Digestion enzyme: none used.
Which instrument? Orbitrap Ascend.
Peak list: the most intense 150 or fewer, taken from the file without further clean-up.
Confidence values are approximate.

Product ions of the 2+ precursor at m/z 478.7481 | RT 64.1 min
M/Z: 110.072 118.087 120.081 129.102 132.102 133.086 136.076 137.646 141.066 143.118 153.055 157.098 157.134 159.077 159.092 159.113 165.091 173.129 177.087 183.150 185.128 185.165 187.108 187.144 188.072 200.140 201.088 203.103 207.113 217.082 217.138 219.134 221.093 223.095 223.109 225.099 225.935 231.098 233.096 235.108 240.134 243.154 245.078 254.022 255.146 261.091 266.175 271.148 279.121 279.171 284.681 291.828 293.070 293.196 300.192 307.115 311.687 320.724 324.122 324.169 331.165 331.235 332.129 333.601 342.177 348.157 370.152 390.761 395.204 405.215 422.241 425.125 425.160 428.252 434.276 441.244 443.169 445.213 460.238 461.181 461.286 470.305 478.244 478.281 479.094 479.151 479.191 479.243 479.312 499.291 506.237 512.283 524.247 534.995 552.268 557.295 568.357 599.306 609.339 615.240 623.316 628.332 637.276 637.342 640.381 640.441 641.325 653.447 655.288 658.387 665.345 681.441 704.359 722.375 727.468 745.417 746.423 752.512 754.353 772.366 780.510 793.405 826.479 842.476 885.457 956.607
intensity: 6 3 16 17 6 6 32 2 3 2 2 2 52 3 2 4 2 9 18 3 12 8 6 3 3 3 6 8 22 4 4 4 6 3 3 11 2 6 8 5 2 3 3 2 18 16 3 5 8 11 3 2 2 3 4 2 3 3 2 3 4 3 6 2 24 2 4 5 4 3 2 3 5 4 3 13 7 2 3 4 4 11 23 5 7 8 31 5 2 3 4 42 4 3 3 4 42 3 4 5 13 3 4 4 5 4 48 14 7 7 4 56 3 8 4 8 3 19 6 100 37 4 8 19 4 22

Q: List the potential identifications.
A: ALMEAVSHV
Certainty: 99%

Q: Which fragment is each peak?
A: y7 = 772.37, a2 = 157.13, y6 = 641.33, y5 = 512.28, y3 = 342.18, y2 = 255.15, y4 = 441.24, y6-H2O = 623.32, b2 = 185.13, y7-H2O = 754.35, MEA internal = 332.13, imm. H = 110.07, AVSH internal = 395.20, y8 = 885.46, y3-H2O = 324.17, y1 = 118.09, b4 = 445.21

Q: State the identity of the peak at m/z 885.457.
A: The signal at m/z 885.457 corresponds to y8, namely the last 8 residues (LMEAVSHV), charge 1+.

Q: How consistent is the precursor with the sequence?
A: The m/z should be 478.7471 in theory, so the error is +2.0 ppm.